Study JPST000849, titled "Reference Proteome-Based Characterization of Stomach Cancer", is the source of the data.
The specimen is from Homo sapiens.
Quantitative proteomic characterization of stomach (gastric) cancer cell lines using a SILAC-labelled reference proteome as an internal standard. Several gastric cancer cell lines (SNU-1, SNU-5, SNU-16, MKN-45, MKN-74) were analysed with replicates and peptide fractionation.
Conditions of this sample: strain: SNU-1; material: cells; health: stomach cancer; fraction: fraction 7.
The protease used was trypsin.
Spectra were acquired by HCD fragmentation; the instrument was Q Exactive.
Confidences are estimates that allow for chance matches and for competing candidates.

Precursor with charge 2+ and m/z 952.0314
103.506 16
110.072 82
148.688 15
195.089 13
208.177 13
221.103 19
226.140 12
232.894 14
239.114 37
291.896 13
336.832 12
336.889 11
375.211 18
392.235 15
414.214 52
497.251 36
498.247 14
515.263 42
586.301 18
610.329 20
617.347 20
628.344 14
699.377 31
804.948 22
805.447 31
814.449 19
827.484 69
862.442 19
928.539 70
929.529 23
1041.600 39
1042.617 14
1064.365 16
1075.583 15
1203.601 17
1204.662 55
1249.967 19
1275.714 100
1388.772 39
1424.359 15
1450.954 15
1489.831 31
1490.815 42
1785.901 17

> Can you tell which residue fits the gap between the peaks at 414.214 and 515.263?
The residue mass of threonine (T) is 101.048, which matches the gap of 101.049.

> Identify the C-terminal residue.
R (arginine).

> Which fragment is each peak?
{"y11": 1275.71, "H immonium": 110.07, "y8": 928.54, "y7": 827.48, "y10": 1204.66, "b3": 414.21, "b4": 515.26, "y12": 1388.77, "y9": 1041.60, "HT internal": 239.11, "b4-H2O": 497.25, "b6": 699.38, "y13": 1489.83, "y14-NH3++": 805.45, "b14++": 804.95, "y5": 617.35, "b5-H2O": 610.33, "b7": 862.44, "HT-H2O internal": 221.10, "y3-NH3": 375.21, "y3": 392.24, "b5": 628.34}

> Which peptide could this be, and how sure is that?
IYHTIAYLTPLPQPNR(+6) (confidence 0.99)